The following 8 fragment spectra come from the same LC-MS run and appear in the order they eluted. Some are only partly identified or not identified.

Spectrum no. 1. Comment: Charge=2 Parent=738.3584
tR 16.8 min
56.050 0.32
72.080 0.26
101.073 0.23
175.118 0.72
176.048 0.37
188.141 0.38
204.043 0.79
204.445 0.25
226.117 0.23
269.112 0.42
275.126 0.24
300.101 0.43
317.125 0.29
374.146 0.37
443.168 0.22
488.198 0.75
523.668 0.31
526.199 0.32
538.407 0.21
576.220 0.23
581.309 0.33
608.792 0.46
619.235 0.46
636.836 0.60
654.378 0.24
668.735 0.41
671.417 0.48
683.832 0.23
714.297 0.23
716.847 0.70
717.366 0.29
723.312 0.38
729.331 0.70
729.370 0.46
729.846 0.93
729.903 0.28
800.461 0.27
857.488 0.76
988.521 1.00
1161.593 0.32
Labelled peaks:
ion	m/z
y1	175.118
y6	671.417
y7	800.461
y8	857.488
y9	988.521
y12²⁺	636.836
b1	204.043
b2	317.125
b3	374.146
b4	488.198
b5	619.235
a1	176.048
precursor-NH3²⁺	729.846
Assignment: (+43.01)-C(+57.02)IGNMGEPASLKR [0.90]
Chemical formula: C59H102N20O20S2
Error: +0.1 ppm
Measured neutral mass: 1474.702 Da

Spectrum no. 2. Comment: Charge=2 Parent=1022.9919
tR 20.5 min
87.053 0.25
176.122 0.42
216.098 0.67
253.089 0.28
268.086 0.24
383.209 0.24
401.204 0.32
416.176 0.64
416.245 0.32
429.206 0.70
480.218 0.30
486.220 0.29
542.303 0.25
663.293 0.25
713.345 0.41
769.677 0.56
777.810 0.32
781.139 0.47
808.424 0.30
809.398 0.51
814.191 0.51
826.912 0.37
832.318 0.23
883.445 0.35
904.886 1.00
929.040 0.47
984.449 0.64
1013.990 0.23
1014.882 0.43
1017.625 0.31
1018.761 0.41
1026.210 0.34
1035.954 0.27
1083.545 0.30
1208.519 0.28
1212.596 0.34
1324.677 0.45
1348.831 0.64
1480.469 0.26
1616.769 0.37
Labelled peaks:
ion	m/z
y3	383.209
y4	486.220
y7	713.345
y9	883.445
y11	1083.545
y13	1324.677
y15	1616.769
b2	216.098
b4	429.206
y8-NH3	809.398
precursor-H2O²⁺	1013.990
imm N	87.053
Assignment: SQNVYELQEAGIGGICHAR [0.90]
Chemical formula: C86H137N27O29S
Error: -5.1 ppm
Measured neutral mass: 2043.969 Da

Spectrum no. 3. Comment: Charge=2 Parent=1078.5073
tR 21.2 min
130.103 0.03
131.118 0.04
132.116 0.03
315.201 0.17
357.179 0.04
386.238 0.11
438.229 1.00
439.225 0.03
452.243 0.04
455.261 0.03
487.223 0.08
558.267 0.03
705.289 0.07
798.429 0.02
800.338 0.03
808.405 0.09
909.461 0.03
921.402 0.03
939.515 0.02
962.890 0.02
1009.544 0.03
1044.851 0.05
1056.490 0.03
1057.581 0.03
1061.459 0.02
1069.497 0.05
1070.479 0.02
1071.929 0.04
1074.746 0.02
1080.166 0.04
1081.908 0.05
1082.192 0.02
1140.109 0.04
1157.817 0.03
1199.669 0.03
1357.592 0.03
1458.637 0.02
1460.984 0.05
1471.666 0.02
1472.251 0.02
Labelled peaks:
ion	m/z
y3	315.201
y4	386.238
y8	798.429
y12	1357.592
y13	1458.637
b3	357.179
b12	1471.666
y9-NH3	909.461
b4-H2O	452.243
precursor-H2O²⁺	1069.497
Assignment: LQDLVETTYEQLPSDAPAK with a calcium ion in place of two protons (+37.947 Da) (unlocalised) [0.40]
Measured neutral mass: 2155.000 Da

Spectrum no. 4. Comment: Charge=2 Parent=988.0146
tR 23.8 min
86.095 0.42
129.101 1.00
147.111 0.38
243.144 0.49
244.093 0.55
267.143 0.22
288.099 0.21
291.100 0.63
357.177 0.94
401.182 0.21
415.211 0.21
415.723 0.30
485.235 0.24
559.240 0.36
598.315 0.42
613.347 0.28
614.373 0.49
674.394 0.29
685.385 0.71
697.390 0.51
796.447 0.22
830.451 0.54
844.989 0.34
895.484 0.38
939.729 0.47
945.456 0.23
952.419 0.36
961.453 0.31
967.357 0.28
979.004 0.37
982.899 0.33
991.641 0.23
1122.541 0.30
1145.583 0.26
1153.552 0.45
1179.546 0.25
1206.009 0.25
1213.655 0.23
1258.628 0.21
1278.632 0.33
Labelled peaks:
ion	m/z
y5	614.373
y7	830.451
y8	945.456
y11	1278.632
b3	244.093
b4	357.177
b5	485.235
b6	598.315
b7	697.390
b8	796.447
b11	1145.583
precursor-H2O²⁺	979.004
imm L/I	86.095
Assignment: (+27.99)-TGGLQLVVYADTDSVRPR [0.90]
Chemical formula: C85H139N25O29
Error: -1.2 ppm
Measured neutral mass: 1974.015 Da

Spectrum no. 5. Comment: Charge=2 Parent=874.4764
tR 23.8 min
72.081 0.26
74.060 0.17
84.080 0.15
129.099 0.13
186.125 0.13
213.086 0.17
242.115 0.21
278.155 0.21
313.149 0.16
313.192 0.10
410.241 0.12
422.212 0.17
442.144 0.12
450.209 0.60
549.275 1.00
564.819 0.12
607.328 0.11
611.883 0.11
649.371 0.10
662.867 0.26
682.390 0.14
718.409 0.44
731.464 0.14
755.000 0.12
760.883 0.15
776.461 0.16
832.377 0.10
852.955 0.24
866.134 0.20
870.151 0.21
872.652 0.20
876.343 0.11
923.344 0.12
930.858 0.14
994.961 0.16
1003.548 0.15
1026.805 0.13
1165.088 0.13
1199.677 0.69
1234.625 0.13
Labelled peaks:
ion	m/z
y2	278.155
y9	1003.548
y11	1199.677
y13²⁺	718.409
b2	242.115
b3	313.149
b4	450.209
b5	549.275
b11²⁺	564.819
b13-H2O²⁺	662.867
a4	422.212
VPVN internal	410.241
imm V	72.081
imm T	74.060
imm K-NH3	84.080
Assignment: (+27.99)-VNAHVPVNVVATIQMK [0.40]
Measured neutral mass: 1746.938 Da

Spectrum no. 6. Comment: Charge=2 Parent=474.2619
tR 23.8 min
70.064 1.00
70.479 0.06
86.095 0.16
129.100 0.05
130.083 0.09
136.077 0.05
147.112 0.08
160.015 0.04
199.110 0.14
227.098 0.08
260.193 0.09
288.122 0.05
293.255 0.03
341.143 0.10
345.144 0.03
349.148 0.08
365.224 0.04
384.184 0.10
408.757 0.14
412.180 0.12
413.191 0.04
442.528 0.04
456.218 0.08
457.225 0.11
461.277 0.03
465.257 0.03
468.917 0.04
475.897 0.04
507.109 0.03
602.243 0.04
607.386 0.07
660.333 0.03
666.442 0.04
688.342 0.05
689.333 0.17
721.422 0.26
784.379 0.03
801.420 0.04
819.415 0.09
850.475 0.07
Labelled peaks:
ion	m/z
y1	147.112
y2	260.193
y5	607.386
y6	721.422
y7	850.475
b3	341.143
b4	412.180
b6	688.342
b7	801.420
b7-NH3	784.379
a2	199.110
a4	384.184
a6	660.333
precursor-H2O²⁺	465.257
NAY internal	349.148
AYLL internal	461.277
imm P	70.064
imm L/I	86.095
imm Y	136.077
Assignment: PENAYLLK [0.99]
Chemical formula: C44H70N10O13
Error: -3.3 ppm
Measured neutral mass: 946.509 Da

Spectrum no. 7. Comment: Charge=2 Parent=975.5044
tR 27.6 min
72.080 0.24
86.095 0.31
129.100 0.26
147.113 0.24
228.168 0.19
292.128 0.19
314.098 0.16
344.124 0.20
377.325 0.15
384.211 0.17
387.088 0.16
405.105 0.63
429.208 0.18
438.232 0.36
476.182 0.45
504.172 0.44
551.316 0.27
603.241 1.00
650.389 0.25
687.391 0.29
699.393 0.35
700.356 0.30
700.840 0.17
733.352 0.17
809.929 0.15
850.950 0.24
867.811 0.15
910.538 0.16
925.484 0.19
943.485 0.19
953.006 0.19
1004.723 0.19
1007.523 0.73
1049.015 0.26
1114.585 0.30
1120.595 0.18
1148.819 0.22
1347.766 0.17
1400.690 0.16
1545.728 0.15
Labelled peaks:
ion	m/z
y1	147.113
y3	438.232
y4	551.316
y8	1007.523
y9	1120.595
y11	1347.766
b3	405.105
b4	504.172
b5	603.241
b8	943.485
b12²⁺	700.356
y1-H2O	129.100
b3-H2O	387.088
b8-H2O	925.484
a4	476.182
VK internal	228.168
YQ internal	292.128
PDM internal	344.124
PDMILY internal	733.352
imm V	72.080
imm L/I	86.095
Assignment: (+27.99)-TC(+57.02)DVVVKLPDMILYQK [0.90]
Chemical formula: C87H144N20O26S2
Error: -3.1 ppm
Measured neutral mass: 1948.994 Da

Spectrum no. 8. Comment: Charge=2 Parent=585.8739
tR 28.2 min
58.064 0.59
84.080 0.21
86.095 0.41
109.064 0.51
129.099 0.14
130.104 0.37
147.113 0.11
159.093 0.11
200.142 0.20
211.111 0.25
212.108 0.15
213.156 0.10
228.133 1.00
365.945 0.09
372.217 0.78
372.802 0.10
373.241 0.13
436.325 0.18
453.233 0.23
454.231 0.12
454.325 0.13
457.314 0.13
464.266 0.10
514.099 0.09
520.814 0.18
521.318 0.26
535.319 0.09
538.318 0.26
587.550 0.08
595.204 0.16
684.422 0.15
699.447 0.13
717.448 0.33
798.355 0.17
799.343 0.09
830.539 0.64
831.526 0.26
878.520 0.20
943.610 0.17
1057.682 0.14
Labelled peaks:
ion	m/z
y1	147.113
y6	717.448
y7	830.539
y8	943.610
y9	1057.682
b2	228.133
y4-H2O	457.314
y6-H2O	699.447
y9-NH3²⁺	520.814
b2-NH3	211.111
b8-H2O	878.520
a2	200.142
imm K-NH3	84.080
imm L/I	86.095
Assignment: LNILELSLKK [0.99]
Chemical formula: C54H99N13O15
Error: -4.4 ppm
Measured neutral mass: 1169.733 Da

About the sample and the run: Peptides were generated by digestion with trypsin. How were the ions fragmented? By CID.